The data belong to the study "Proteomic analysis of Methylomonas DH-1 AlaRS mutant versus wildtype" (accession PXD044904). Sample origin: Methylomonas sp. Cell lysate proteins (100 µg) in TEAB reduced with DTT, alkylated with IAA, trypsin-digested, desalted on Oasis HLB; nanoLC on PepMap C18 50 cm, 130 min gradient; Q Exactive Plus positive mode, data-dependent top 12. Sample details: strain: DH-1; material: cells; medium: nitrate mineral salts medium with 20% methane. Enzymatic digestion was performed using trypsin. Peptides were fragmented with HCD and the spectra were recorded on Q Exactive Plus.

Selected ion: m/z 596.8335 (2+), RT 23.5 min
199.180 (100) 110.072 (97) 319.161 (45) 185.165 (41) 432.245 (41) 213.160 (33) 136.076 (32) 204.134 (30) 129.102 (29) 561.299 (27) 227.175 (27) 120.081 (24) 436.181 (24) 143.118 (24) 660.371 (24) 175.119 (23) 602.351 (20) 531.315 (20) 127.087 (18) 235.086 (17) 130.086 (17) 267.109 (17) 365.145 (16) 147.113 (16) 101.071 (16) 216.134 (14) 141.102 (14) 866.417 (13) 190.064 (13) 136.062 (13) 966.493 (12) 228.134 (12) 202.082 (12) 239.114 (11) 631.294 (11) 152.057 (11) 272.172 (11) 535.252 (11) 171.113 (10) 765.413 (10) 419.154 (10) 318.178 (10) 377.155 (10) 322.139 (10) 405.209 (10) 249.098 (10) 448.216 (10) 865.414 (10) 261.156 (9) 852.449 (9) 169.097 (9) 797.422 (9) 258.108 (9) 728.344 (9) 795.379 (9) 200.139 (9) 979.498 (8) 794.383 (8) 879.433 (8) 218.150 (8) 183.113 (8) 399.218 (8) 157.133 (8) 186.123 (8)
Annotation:
y1+ +K 147.11
y2+ +D[+57.0215] 319.16
y3+ +I 432.25
y4+ +V 531.32
y5+ +A 602.35
y6+ +Y 765.41
y7+ +S 852.45
y8+ +N 966.49
b2+ +LI 227.18
y1-H2O+ 129.10
y1-NH3+ 130.09
a2+ 199.18
int. SYA 322.14
int. NSY 365.15
int. NSYA 436.18
Y immonium 136.08
Putative peptide: LINSYAVID[+57.0215]K
Confidence in the match: 0.75
Precursor neutral mass: 1191.652 Da